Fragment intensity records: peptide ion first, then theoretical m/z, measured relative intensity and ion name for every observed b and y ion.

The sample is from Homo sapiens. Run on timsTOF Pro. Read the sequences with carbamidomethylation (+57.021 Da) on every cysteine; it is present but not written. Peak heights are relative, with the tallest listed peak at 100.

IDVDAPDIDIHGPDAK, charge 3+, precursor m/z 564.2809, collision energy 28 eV
218.150 32.5 [y(2)]
229.118 52.7 [b(2)]
312.659 29.5 [y(6)²⁺]
328.187 22.5 [b(3)]
333.177 28.8 [y(3)]
430.230 18.5 [y(4)]
443.214 26.5 [b(4)]
483.256 28.1 [y(9)²⁺]
487.251 93.0 [y(5)]
514.251 15.7 [b(5)]
540.770 18.5 [y(10)²⁺]
589.296 100.0 [y(11)²⁺]
611.304 10.1 [b(6)]
624.310 21.5 [y(6)]
624.815 49.0 [y(12)²⁺]
682.328 36.1 [y(13)²⁺]
726.330 14.1 [b(7)]
731.862 27.6 [y(14)²⁺]
737.346 66.3 [b(14)²⁺]
737.394 43.3 [y(7)]
789.376 35.4 [y(15)²⁺]
839.415 17.6 [b(8)]
852.421 38.9 [y(8)]
954.441 22.7 [b(9)]
965.505 5.6 [y(9)]
1080.532 8.0 [y(10)]
1177.585 7.7 [y(11)]
1248.622 11.2 [y(12)]
1363.649 9.1 [y(13)]

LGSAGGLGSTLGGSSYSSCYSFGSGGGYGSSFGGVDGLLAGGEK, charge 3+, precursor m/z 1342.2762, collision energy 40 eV
390.198 100.0 [y(4)]
461.235 49.6 [y(5)]
556.309 55.3 [b(7)]
574.320 49.6 [y(6)]
744.425 42.3 [y(8)]
914.494 73.2 [b(11)]
936.442 17.9 [y(21)²⁺]
958.520 79.7 [y(10)]
964.953 72.4 [y(22)²⁺]
971.516 48.0 [b(12)]
1038.487 56.1 [y(23)²⁺]
1082.003 82.9 [y(24)²⁺]
1115.569 62.6 [b(14)]
1163.535 54.5 [y(25)²⁺]
1330.582 80.5 [y(28)²⁺]
1556.167 36.6 [y(33)²⁺]

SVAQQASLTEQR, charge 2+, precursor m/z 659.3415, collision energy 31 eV
258.145 26.0 [b(3)]
303.178 67.3 [y(2)]
386.203 25.2 [b(4)]
432.220 38.6 [y(3)]
514.262 34.3 [b(5)]
533.268 35.0 [y(4)]
585.299 37.8 [b(6)]
646.352 33.1 [y(5)]
672.331 31.1 [b(7)]
733.384 24.0 [y(6)]
785.415 3.9 [b(8)]
804.421 100.0 [y(7)]
886.463 8.7 [b(9)]
932.480 4.3 [y(8)]
1015.505 20.1 [b(10)]
1060.538 16.9 [y(9)]
1131.575 16.9 [y(10)]

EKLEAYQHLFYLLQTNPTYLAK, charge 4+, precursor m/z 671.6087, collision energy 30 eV
298.176 54.9 [y(5)²⁺]
331.234 50.0 [y(3)]
346.703 38.4 [y(6)²⁺]
371.229 65.2 [b(3)]
494.297 91.5 [y(4)]
500.248 51.2 [b(8)²⁺]
500.271 50.0 [b(4)]
556.790 61.6 [b(9)²⁺]
571.309 18.9 [b(5)]
595.345 42.1 [y(5)]
630.325 100.0 [b(10)²⁺]
692.398 76.2 [y(6)]
711.856 67.7 [b(11)²⁺]
768.398 26.2 [b(12)²⁺]
786.427 36.6 [y(13)²⁺]
806.441 33.5 [y(7)]
824.940 61.6 [b(13)²⁺]
862.430 59.8 [b(7)]
907.488 23.2 [y(8)]
999.489 20.1 [b(8)]
1035.547 29.9 [y(9)]
1095.565 32.3 [b(18)²⁺]

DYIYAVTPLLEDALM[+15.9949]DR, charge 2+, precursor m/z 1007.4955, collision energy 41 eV
392.182 44.0 [b(3)]
550.265 84.8 [y(4)]
555.245 84.8 [b(4)]
626.282 100.0 [b(5)]
725.350 71.2 [b(6)]
826.398 96.0 [b(7)]
865.372 32.8 [y(7)]
978.456 49.6 [y(8)]
1188.593 52.0 [y(10)]
1289.641 7.2 [y(11)]
1388.709 16.0 [y(12)]

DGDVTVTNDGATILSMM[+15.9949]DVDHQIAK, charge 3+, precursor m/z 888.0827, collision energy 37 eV
288.083 66.4 [b(3)]
387.151 76.8 [b(4)]
459.293 69.2 [y(4)]
488.199 100.0 [b(5)]
587.267 43.6 [b(6)]
596.352 30.3 [y(5)]
602.278 57.3 [y(10)²⁺]
645.794 45.5 [y(11)²⁺]
688.315 38.4 [b(7)]
702.336 91.5 [y(12)²⁺]
711.378 27.5 [y(6)]
758.879 60.6 [y(13)²⁺]
802.358 14.2 [b(8)]
809.402 52.1 [y(14)²⁺]
810.447 29.9 [y(7)]
844.921 29.4 [y(15)²⁺]
873.432 31.8 [y(16)²⁺]
917.385 19.0 [b(9)]
925.474 21.3 [y(8)]
930.945 25.1 [y(17)²⁺]
974.406 27.5 [b(10)]
987.967 39.8 [y(18)²⁺]
1038.490 48.8 [y(19)²⁺]
1072.509 30.8 [y(9)]
1088.025 42.2 [y(20)²⁺]
1138.548 89.6 [y(21)²⁺]
1203.550 38.9 [y(10)]
1290.582 46.4 [y(11)]
1403.666 19.9 [y(12)]

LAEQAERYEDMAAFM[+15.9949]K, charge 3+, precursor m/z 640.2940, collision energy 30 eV
294.148 33.3 [y(2)]
314.171 20.2 [b(3)]
357.669 73.7 [y(6)²⁺]
415.183 53.5 [y(7)²⁺]
441.217 43.7 [y(3)]
442.230 21.1 [b(4)]
512.254 23.9 [y(4)]
513.267 22.1 [b(5)]
545.762 48.8 [b(9)²⁺]
583.291 46.5 [y(5)]
603.275 48.4 [b(10)²⁺]
639.286 45.5 [y(10)²⁺]
642.309 28.6 [b(6)]
668.796 59.6 [b(11)²⁺]
703.808 35.7 [y(11)²⁺]
704.314 28.6 [b(12)²⁺]
714.331 33.8 [y(6)]
739.326 45.1 [y(12)²⁺]
739.833 48.8 [b(13)²⁺]
798.410 20.7 [b(7)]
803.355 62.5 [y(13)²⁺]
829.358 4.7 [y(7)]
867.877 100.0 [y(14)²⁺]
903.395 61.0 [y(15)²⁺]
958.401 34.3 [y(8)]
961.474 21.1 [b(8)]
1090.516 48.8 [b(9)]
1121.464 20.7 [y(9)]
1205.543 34.7 [b(10)]

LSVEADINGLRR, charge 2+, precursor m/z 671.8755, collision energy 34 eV
501.326 100.0 [y(4)]
615.298 29.0 [b(6)]
615.369 59.2 [y(5)]
728.453 21.1 [y(6)]
843.480 46.7 [y(7)]
914.517 28.3 [y(8)]

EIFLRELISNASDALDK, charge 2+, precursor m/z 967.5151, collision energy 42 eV
375.224 100.0 [y(3)]
446.261 9.2 [y(4)]
503.286 37.6 [b(4)]
561.288 67.9 [y(5)]
920.432 89.9 [y(9)]
1488.769 33.0 [b(13)]

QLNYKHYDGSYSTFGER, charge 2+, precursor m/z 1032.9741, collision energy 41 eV
304.162 72.3 [y(2)]
361.183 100.0 [y(3)]
508.251 67.2 [y(4)]
519.256 71.4 [b(4)]
609.299 58.8 [y(5)]
696.331 47.9 [y(6)]
1062.500 68.9 [b(8)]
1557.697 35.3 [b(13)]

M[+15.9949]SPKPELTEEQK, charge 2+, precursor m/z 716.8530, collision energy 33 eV
235.075 100.0 [b(2)]
332.127 14.9 [b(3)]
973.484 71.2 [y(8)]
1158.535 79.3 [b(10)]
1285.663 63.2 [y(11)]

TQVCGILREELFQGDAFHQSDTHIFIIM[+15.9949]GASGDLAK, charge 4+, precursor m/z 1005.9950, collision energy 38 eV
230.114 52.2 [b(2)]
331.234 100.0 [y(3)]
503.282 24.9 [y(5)]
529.277 27.4 [b(9)²⁺]
619.826 48.8 [y(12)²⁺]
650.340 34.8 [b(11)²⁺]
659.318 46.3 [b(6)]
661.352 50.7 [y(7)]
676.368 47.3 [y(13)²⁺]
718.373 21.9 [y(8)]
795.421 54.7 [y(15)²⁺]
865.408 5.5 [y(9)]
978.492 30.8 [y(10)]
1091.577 42.8 [y(11)]
1102.544 60.2 [y(20)²⁺]
1335.622 50.2 [b(23)²⁺]